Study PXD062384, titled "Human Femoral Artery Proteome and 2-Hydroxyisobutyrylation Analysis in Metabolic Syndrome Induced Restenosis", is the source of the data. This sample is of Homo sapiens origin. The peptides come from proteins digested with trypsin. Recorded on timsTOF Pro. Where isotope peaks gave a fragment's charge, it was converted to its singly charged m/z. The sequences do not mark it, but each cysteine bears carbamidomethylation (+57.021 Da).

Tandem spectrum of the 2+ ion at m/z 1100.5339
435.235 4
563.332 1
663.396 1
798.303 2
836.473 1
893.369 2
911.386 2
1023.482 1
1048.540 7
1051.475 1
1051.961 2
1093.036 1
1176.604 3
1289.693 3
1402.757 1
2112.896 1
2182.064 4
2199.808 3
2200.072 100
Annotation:
ion	m/z
y3 +PYR	435.235
y4 +K	563.332
y7 +SSV	836.473
y9 +PD	1048.540
y10 +Q	1176.604
y11 +I	1289.693
y12 +L	1402.757
b7	798.303
b8 +L	911.386
b8-18	893.369
p	2200.072
Rank 1: GETSEMYLIQPDSSVKPYR (0.90)
Mods: none; Precursor mass error: +0.7 ppm; Backbone bonds with an ion: 7 of 18; Protein match: Fibrinogen beta chain (FGB, P02675); Protein positions: 249-267; Taxon: Homo sapiens; Observed mass: 2199.053 Da; Cleavage: one end was not made by the enzyme; Order taken from the database: G1-Y7, P11-D12, S13-V15, P17-R19